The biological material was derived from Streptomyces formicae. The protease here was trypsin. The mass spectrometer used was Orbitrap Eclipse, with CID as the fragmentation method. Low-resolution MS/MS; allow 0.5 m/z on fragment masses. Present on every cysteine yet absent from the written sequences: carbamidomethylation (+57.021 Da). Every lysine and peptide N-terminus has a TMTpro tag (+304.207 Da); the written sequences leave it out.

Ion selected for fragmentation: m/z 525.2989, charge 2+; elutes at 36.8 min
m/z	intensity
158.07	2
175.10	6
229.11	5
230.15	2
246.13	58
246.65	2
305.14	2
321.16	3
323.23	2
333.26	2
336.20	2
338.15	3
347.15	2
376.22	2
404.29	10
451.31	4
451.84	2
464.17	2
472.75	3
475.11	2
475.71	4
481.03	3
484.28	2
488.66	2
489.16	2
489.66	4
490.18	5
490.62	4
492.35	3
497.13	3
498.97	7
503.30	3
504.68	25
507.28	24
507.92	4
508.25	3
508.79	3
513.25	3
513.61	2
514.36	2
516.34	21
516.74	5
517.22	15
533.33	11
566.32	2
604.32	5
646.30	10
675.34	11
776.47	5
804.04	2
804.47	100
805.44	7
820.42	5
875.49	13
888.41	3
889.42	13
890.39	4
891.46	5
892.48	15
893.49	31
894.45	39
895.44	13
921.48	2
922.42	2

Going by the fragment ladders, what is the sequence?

The precursor sits at m/z 525.2989 with charge 2+, so the neutral mass is 1048.583 Da.

The y ions, taken from the C-terminus, build up from water plus a proton (19.018):
y1 175.10: +156.08 = R
y2 246.13: +71.03 = A
y 517.22: +271.09 = maybe D + R; order not shown
y 646.30: +129.08 = E
Going from the last y ion to the whole peptide (MH+): 403.29 = V with the terminal +304.21

Stepping through the b ions from the N-terminus, beginning from a proton (1.007):
b1 404.29: +403.28 = V with the terminal +304.21
b2 533.33: +129.04 = E
b3 604.32: +70.99 = A
b4 675.34: +71.02 = A
b5 804.47: +129.13 = E
b6 875.49: +71.02 = A
What remains between the final b ion and the whole peptide (MH+, less water)? 156.09 = R

The matching peptide is VEAAEAR; 1048.584 Da is its calculated mass.

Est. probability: 99%
Peak identities: 175.10 is y1 | 229.11 is y2-NH3 | 246.13 is y2 | 404.29 is b1 | 516.34 is precursor-H2O 2+ | 517.22 is y5 | 533.33 is b2 | 604.32 is b3 | 646.30 is y6 | 675.34 is b4 | 776.47 is a5 | 804.47 is b5 | 805.44 is b5 M+1 | 875.49 is b6